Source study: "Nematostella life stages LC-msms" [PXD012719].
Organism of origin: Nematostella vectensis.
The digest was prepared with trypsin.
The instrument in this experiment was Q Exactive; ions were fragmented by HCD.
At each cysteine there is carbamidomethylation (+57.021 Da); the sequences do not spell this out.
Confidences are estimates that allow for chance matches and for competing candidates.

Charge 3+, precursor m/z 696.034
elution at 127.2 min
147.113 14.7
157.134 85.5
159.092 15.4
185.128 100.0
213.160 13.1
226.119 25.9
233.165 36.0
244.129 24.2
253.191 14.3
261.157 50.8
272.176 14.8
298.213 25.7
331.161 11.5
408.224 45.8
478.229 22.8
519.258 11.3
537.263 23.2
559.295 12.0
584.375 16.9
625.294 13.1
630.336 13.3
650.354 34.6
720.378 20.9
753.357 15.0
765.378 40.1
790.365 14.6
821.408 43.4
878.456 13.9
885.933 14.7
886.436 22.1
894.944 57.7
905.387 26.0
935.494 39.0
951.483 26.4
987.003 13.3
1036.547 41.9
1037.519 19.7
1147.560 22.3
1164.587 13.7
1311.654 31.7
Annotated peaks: [(147.113, "y1+ +K"), (261.157, "y2+ +N"), (408.224, "y3+ +F"), (537.263, "y4+ +E"), (650.354, "y5+ +L"), (765.378, "y6+ +D"), (878.456, "y7+ +L"), (935.494, "y8+ +G"), (1164.587, "y10+ +QT"), (1311.654, "y11+ +F"), (720.378, "y12++ +K"), (821.408, "y14++ +SD"), (894.944, "y15++ +F"), (951.483, "y16++ +I"), (987.003, "y17++ +A"), (185.128, "b2+ +LA"), (298.213, "b3+ +I"), (244.129, "y2-NH3+"), (519.258, "y4-H2O+"), (1147.560, "y10-NH3+"), (885.933, "y15-H2O++"), (886.436, "y15-NH3++"), (157.134, "a2+"), (331.161, "int. SDK"), (478.229, "int. FSDK")]
Top candidate: LAIFSDKFQTGLDLEFNK
Reliability: 0.99
PTMs: none | Theoretical neutral mass: 2085.0783 Da | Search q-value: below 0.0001